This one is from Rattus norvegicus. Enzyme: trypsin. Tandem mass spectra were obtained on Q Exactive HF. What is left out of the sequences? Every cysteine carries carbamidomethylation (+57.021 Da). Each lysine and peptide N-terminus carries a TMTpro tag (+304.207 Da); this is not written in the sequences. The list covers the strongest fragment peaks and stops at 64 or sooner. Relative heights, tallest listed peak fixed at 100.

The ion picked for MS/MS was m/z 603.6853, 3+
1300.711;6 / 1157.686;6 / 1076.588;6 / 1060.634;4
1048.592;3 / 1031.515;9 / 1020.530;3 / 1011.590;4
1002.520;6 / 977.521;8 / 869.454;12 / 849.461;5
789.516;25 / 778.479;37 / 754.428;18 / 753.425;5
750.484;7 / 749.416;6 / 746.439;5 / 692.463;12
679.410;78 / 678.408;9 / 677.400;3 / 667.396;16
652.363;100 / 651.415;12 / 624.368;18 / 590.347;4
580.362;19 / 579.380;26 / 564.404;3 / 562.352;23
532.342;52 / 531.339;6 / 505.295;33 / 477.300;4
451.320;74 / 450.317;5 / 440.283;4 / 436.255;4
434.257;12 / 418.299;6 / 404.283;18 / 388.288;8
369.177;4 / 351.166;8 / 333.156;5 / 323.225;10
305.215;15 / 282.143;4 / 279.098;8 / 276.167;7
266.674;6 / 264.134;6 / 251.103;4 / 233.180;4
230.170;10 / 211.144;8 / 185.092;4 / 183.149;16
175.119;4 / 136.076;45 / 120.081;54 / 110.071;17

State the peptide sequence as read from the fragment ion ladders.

The uncharged mass of the precursor at m/z 603.6853 (3+) is 1808.034 Da.

y ladder, starting at 19.018 for water plus a proton, read from the C-terminus:
y1 451.320: +432.302 = K(+304.21)
y2 579.380: +128.060 = Q
y3 692.463: +113.083 = L/I
y4 789.516: +97.053 = P
y 1060.634: +271.118 = a gap, perhaps D + R
y 1157.686: +97.052 = P
Subtracting the last y ion from MH+: 651.36 = an unresolved gap

b series, read from the N-terminus, beginning at a proton (1.007):
b1 434.257: +433.250 = E with the terminal +304.21
b2 505.295: +71.038 = A
b3 652.363: +147.068 = F
b4 749.416: +97.053 = P
b 1020.530: +271.114 = a gap, perhaps D + R

From these steps alone: EAFP[gap 271.114]PLQK. Any L could be I.

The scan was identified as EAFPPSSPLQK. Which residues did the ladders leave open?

Gap 271.114 -> PSS (271.117)
The peptide's calculated mass is 1808.033 Da.

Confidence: very strong
Peak assignments:
* 451.320 = y1
* 579.380 = y2
* 692.463 = y3
* 789.516 = y4
* 1060.634 = y7
* 1157.686 = y8
* 434.257 = b1
* 505.295 = b2
* 652.363 = b3
* 749.416 = b4
* 1020.530 = b7
* 562.352 = y2-NH3
* 1002.520 = b7-H2O
* 477.300 = a2
* 624.368 = a3
* 183.149 = internal-PL-CO
* 185.092 = internal-PS
* 211.144 = internal-PL
* 264.134 = internal-PPS-H2O
* 282.143 = internal-PPS
* 369.177 = internal-PPSS
* 120.081 = F immonium
* 305.215 = whole tag